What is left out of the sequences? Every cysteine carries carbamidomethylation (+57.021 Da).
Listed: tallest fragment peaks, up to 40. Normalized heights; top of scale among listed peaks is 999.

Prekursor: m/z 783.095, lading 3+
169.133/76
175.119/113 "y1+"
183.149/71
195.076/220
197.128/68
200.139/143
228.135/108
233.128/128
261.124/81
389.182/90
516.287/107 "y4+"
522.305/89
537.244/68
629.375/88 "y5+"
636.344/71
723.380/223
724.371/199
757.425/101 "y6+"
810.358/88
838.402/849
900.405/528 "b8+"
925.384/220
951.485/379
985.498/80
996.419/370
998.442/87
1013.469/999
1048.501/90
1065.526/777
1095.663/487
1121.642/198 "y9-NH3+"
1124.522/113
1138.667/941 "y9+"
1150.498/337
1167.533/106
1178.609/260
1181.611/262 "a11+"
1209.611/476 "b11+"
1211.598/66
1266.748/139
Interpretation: RDELAEGELPVPLK(+43.01)QIQVNR
Estimated probability: 40%
Alternative assignments: other, probability 60%
Observed mass: 2346.263 Da

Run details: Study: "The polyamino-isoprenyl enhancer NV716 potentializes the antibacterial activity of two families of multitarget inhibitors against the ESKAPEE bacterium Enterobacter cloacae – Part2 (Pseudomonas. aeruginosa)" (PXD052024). The sample was prepared from Pseudomonas aeruginosa BWHPSA046. The sample: strain: PAO1; material: total cell lysate; extract: streptavidin enrichment of desthiobiotin-clicked proteins. Protein digestion was performed with trypsin. The instrument was Q Exactive Plus. Charge deconvolution was applied to those fragments whose charge was readable.